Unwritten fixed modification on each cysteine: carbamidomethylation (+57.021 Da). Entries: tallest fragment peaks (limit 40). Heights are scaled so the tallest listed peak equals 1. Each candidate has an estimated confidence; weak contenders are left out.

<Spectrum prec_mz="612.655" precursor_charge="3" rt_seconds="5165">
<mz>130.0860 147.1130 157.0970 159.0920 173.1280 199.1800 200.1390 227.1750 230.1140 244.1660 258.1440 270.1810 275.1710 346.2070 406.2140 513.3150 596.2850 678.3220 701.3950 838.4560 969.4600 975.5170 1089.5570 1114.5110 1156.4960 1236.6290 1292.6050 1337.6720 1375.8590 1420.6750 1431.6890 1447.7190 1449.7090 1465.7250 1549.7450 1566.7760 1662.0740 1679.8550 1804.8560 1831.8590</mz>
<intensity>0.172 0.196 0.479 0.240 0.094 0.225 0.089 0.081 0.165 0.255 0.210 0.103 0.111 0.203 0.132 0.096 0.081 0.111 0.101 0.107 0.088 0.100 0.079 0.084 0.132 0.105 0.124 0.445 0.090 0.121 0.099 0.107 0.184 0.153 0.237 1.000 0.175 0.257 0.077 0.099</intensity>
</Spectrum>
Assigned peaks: [(147.1130, "y1"), (275.1710, "y2"), (346.2070, "y3"), (701.3950, "y6"), (838.4560, "y7"), (975.5170, "y8"), (1089.5570, "y9"), (1236.6290, "y10"), (1337.6720, "y11"), (1465.7250, "y12"), (1566.7760, "y13"), (1679.8550, "y14"), (157.0970, "b1"), (270.1810, "b2"), (130.0860, "y1-NH3"), (258.1440, "y2-NH3"), (1447.7190, "y12-H2O"), (1549.7450, "y13-NH3"), (230.1140, "int TQ")]
Best hit: [Carbamyl]-LITQTFNHHNQLAQK
Confidence: probable
Other candidates: none found
Chemical formula: C80H126N26O24; Calculated mass: 1834.9438 Da; Share of listed intensity explained: 62%; Bonds covered: 12 of 14; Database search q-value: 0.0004; Neutral mass: 1834.943 Da; Stretches of unproven order: N10-L12

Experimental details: Biological source: Rattus norvegicus. Digested with trypsin. The measurements were made on Q Exactive.